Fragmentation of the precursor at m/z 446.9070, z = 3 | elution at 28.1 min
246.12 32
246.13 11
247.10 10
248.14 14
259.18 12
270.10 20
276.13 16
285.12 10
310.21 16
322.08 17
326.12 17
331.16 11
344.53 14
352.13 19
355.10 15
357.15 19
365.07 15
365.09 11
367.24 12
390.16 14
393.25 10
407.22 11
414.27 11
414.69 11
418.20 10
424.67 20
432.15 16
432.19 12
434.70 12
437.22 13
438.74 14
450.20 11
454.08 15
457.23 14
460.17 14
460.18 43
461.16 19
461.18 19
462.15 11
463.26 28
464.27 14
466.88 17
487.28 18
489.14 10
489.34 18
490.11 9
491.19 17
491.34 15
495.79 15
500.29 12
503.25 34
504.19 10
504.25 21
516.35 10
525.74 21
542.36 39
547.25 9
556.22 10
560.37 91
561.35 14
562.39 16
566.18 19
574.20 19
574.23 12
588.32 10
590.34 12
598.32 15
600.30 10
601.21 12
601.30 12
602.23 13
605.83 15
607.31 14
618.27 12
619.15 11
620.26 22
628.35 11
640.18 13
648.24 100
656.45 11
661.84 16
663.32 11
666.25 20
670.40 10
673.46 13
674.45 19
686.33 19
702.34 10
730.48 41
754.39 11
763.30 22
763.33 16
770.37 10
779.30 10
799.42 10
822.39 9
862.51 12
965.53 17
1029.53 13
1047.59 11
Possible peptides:
1. QYGEMGLATLKK: very strong
Modified residues: none; Formula: C59H99N15O18S; Mass error: -1.6 ppm; Share of listed intensity explained: 27%; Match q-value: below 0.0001; From protein: Myo-inositol catabolism protein IolE (iolE, A0A0H3C7Q5); Protein positions: 278-289
Annotated peaks: 414.27 int ATLK, 460.18 b4-H2O, 461.16 b4-NH3, 487.28 y9-NH3^2, 489.34 y4, 495.79 y9^2, 542.36 y5-H2O, 560.37 y5, 605.83 y11^2, 648.24 b6-H2O, 666.25 b6, 673.46 y6, 730.48 y7, 1047.59 y10

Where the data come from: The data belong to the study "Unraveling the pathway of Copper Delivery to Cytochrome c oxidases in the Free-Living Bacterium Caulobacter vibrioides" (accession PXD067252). The sample is from Caulobacter vibrioides NA1000. Recorded for this sample: strain: NA1000; material: whole cells. The digesting enzyme was trypsin. Recorded on timsTOF Pro.